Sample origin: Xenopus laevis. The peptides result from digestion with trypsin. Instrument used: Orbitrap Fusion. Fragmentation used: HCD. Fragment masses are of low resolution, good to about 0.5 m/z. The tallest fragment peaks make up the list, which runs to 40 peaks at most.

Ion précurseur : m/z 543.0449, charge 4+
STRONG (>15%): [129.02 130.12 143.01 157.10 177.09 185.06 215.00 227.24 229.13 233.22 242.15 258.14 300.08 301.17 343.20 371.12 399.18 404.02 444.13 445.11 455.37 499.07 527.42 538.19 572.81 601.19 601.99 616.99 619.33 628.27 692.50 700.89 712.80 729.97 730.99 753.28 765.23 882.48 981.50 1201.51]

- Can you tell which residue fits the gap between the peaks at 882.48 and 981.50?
  A residue mass of 99.07, that of valine (V), matches the observed gap of 99.02.

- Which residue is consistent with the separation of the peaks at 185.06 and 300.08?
  The match is aspartate (D): gap 115.02, residue mass 115.03.

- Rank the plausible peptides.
  AIDVIQAGQEYVEHIVKEK, firm

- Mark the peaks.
  a2: 157.10
y1-H2O: 129.02
b2: 185.06
b3: 300.08
b4: 399.18
a4: 371.12
y3: 404.02
y12++: 729.97
y8: 981.50
y10-H2O++: 628.27
y13++: 765.23
y2-H2O: 258.14
y9++: 572.81
y6: 753.28
y7: 882.48

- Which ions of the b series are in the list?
  b2, b3 and b4.

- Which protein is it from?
  DnaJ homolog subfamily C member 8 (XELAEV_18015121mg, A0A974DHF0), residues 128 to 146 (not unique: other genes encoding it, 1).

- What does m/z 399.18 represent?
  The peak at m/z 399.18 is the ion b4, which here means the first 4 residues (AIDV), charge 1+.